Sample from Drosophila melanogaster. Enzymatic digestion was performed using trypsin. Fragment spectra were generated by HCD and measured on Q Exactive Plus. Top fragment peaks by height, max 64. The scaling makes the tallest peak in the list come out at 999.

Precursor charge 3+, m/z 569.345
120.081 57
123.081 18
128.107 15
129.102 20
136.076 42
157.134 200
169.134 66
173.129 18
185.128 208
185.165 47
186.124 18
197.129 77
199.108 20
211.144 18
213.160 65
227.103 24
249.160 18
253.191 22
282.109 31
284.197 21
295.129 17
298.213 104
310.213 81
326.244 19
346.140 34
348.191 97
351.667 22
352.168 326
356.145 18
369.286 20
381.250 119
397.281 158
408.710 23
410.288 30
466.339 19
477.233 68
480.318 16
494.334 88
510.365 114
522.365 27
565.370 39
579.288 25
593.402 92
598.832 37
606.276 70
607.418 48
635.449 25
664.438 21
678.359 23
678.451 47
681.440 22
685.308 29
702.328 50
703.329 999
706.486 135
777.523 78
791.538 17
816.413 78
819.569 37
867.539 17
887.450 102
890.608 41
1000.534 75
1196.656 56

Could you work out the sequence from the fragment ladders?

The 3+ precursor ion, m/z 569.345, has neutral mass 1705.013 Da.

y ions in order from the C-terminus, measured from water plus a proton (19.018):
y(n) 348.191: +329.173 = unidentified residues
y(n) 477.233: +129.042 = E
y(n) 606.276: +129.043 = E
y(n) 703.329: +97.053 = P
y(n) 816.413: +113.084 = L/I
y(n) 887.450: +71.037 = A
y(n) 1000.534: +113.084 = L/I
y(n) 1196.656: +196.122 = a gap (could be P + V, in either order)
The last y ion falls 509.36 short of MH+, which corresponds to unidentified residues

Series: b; read from: N-terminus; start: a proton (1.007):
b2 185.128: +184.121 = a gap (could be A + L/I, in either order)
b3 298.213: +113.085 = L/I
b4 397.281: +99.068 = V
b5 510.365: +113.084 = L/I
b6 607.418: +97.053 = P
b7 706.486: +99.068 = V
b8 819.569: +113.083 = L/I
b9 890.608: +71.039 = A

From these steps alone: [184.121 Da]LVLPVLALPEE[329.173 Da]. L = Leu or Ile.

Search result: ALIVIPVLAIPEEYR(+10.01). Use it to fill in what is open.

AL weighs 184.121, for the gap of 184.121.
YR(+10.01) weighs 329.173, for the gap of 329.173.
Total: 1705.005 Da calculated, 1705.013 Da from the precursor.

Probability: 99%
Interpreted peaks: Imm-Y (136.076), a(2) (157.134), int(PV-28) (169.134), b(2) (185.128), int(IV-28) (185.165), int(PV) (197.129), int(PE-28) (199.108), int(IP) (211.144), int(IV) (213.160), int(PE) (227.103), int(VLA) (284.197), y(4)-17^2+ (295.129), b(3) (298.213), int(VIP) (310.213), int(LIV) (326.244), y(2) (348.191), y(5)^2+ (352.168), int(PEE) (356.145), a(4) (369.286), int(PVLA) (381.250), b(4) (397.281), y(6)^2+ (408.710), y(3) (477.233), int(PVLAI) (494.334), b(5) (510.365), y(10)^2+ (598.832), y(4) (606.276), b(6) (607.418), y(5) (703.329), b(7) (706.486), y(6) (816.413), b(8) (819.569), y(7) (887.450), b(9) (890.608), y(8) (1000.534), y(10) (1196.656)